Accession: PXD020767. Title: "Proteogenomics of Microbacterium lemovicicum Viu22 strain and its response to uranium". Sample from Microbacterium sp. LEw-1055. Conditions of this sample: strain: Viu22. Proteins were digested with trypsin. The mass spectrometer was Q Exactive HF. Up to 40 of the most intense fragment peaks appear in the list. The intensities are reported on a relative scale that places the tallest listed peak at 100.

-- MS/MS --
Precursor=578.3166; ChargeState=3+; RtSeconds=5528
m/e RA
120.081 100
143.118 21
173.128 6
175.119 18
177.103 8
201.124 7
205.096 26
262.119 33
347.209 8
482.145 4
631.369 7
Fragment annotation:
imm. F 120.081
int(SL-CO) 173.128
y1 175.119
a2 177.103
int(SL) 201.124
b2 205.096
b3 262.119
y6 631.369
Hits:
  FGGIVSLALEDAASARR (very likely, 90%)
Molecular formula: C75H125N23O24; Calculated monoisotopic mass: 1731.9268 Da; Backbone bonds with an ion: 4 of 16; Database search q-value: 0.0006; Stretches of unproven order: F1-G2, I4-D11, A12-R16